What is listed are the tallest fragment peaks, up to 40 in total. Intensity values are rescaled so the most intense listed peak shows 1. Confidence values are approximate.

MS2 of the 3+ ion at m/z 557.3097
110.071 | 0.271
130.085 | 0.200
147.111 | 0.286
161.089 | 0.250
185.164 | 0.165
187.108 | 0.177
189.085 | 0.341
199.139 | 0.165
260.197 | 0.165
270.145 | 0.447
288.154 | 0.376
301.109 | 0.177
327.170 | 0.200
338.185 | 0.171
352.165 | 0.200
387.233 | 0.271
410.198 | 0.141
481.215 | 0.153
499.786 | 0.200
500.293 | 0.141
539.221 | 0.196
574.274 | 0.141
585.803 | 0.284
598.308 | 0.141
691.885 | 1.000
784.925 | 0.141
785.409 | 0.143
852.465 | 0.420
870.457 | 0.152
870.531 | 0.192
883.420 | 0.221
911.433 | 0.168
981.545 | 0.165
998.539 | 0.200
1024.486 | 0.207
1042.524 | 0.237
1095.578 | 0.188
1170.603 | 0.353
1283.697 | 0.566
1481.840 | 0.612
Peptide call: TSVVIGDQPDREILK (99%)
Explained intensity: 59%
Matched peaks: y12^2+ (691.885), y13 (1481.840), y11 (1283.697), b3-H2O (270.145), b3 (288.154), y10 (1170.603), b2 (189.085), y1 (147.111), y10^2+ (585.803), y6^2+ (387.233), a2 (161.089), y1-NH3 (130.085), y8^2+ (499.786), y9-H2O (1095.578), int SV (187.108), y2 (260.197), y8-NH3 (981.545), y14^2+ (784.925)

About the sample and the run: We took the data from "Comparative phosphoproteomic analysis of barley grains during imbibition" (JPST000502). Conditions of this sample: organism: Hordeum vulgare; strain: Golden Promise; material: embryo; extract: phosphopeptide enrichment (HAMMOC, titania). Proteins were cut into peptides with trypsin. The experiment used TripleTOF 5600 as its mass spectrometer.